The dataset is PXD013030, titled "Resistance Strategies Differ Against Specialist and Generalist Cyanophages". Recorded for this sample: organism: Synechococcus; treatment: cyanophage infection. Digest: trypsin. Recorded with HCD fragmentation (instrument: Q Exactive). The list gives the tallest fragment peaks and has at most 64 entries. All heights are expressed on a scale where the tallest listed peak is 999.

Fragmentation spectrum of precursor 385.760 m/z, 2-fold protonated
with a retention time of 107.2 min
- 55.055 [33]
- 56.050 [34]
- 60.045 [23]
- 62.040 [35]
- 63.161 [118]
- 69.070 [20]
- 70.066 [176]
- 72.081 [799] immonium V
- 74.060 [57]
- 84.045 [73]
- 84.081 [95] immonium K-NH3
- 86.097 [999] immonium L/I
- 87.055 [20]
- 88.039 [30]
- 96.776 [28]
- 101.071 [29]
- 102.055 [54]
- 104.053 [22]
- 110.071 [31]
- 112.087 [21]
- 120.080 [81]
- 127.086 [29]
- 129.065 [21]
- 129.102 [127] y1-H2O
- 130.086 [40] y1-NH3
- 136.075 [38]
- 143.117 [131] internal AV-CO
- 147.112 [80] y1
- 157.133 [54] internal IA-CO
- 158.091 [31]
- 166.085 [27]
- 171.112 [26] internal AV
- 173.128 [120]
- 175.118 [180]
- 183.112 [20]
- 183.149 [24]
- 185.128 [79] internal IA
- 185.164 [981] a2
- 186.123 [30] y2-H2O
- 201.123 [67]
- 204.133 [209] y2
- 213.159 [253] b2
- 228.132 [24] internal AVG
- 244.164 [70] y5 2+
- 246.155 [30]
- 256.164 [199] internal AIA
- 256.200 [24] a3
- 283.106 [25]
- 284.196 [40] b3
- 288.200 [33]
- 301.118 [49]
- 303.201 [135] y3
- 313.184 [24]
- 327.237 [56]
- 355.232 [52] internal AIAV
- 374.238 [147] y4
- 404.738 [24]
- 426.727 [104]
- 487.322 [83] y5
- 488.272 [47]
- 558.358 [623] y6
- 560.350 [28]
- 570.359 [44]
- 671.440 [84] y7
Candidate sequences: {"VIAIAVGK": "99%"}
Modified residues: none
Elemental formula: C36H67N9O9
Calculated mass: 769.5062 Da
Share of listed intensity explained: 74%
Bond coverage: 7 of 7
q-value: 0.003
Observed mass: 769.505 Da
Specificity: one end was not made by the enzyme
Residues whose order the peaks leave open: none